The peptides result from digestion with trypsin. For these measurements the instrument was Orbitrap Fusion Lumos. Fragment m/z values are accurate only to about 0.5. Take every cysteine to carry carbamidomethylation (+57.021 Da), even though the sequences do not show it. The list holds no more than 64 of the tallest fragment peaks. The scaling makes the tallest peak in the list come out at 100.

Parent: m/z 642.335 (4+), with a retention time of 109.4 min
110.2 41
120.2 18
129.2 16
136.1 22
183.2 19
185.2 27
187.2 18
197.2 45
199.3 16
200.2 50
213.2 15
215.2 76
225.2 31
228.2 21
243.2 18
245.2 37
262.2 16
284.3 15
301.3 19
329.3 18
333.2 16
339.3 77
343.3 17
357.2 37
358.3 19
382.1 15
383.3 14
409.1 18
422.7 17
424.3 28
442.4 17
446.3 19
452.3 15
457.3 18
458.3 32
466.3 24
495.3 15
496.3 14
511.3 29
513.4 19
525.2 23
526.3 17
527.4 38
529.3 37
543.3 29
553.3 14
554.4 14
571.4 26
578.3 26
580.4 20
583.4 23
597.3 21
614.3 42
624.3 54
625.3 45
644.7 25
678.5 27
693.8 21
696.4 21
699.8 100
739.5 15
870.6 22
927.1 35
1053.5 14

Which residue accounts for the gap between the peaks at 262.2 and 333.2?
The separation is 71.0, consistent with alanine (A) at residue mass 71.0.

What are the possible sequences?
EINIPM(ox)LYVSHSLDEILHLADK, probability 99%

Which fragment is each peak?
262.2 -> y2+ | 333.2 -> y3+ | 446.3 -> y4+ | 583.4 -> y5+ | 1053.5 -> y9+ | 527.4 -> y9++ | 739.5 -> y13++ | 927.1 -> y16++ | 699.8 -> y18+++ | 243.2 -> b2+ | 357.2 -> b3+ | 678.5 -> y6-H2O+ | 225.2 -> b2-H2O+ | 452.3 -> b4-H2O+ | 215.2 -> a2+ | 329.3 -> a3+ | 870.6 -> y15++ or b15-H2O++ | 110.2 -> immonium H | 136.1 -> immonium Y

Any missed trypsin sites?
Missed cleavages: none.

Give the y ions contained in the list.
y2, y3, y4, y5, y9, y13, y16 and y18.

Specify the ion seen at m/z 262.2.
The ion observed at m/z 262.2 is y2+. It represents the last 2 residues (DK), charge 1+.

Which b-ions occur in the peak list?
b2 and b3.